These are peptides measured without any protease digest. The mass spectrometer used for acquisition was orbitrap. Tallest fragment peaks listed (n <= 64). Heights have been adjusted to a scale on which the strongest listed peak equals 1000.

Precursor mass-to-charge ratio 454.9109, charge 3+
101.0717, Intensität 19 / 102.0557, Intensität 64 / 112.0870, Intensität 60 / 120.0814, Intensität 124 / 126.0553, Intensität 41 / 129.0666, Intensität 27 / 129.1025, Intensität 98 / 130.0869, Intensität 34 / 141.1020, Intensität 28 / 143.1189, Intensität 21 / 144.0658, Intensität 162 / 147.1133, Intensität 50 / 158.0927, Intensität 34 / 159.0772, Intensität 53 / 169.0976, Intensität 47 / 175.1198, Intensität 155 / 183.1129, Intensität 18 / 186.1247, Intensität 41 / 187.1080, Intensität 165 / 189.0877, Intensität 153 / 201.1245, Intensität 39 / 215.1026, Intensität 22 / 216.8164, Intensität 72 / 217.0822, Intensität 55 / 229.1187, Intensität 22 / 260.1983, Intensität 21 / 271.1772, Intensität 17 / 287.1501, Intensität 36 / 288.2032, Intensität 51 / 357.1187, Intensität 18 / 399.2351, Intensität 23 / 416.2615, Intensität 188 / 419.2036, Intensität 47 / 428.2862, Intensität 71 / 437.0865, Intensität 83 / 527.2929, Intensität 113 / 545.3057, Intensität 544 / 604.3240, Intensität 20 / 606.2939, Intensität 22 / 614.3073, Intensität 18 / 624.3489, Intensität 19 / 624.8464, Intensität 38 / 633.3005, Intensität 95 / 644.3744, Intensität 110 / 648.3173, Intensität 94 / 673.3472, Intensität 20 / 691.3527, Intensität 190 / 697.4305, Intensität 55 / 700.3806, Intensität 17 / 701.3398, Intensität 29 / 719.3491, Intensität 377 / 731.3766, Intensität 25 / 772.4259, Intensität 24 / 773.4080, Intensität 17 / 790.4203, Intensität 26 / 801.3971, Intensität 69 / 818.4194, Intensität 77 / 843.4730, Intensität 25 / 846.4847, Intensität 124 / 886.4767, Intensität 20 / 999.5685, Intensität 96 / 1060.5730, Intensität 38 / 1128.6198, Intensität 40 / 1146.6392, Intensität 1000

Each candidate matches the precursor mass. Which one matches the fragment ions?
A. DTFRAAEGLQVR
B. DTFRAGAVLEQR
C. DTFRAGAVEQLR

(C)

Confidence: 0.99
Peak identities: 101.0717 [Imm-Q], 102.0557 [Imm-E], 112.0870 [Imm-R-NH3], 120.0814 [Imm-F], 129.0666 [internal AG], 158.0927 [y1-NH3], 175.1198 [y1], 189.0877 [a2], 201.1245 [internal VE-CO], 217.0822 [b2], 229.1187 [internal VE], 271.1772 [y2-NH3], 288.2032 [y2], 399.2351 [y3-NH3], 416.2615 [y3], 527.2929 [y4-H2O], 545.3057 [y4], 624.3489 [y11^2+], 644.3744 [y5], 648.3173 [b6], 691.3527 [a7], 701.3398 [b7-H2O], 719.3491 [b7], 772.4259 [y7], 790.4203 [a8], 801.3971 [b8-NH3], 818.4194 [b8], 843.4730 [y8], 999.5685 [y9], 1128.6198 [y10-H2O], 1146.6392 [y10]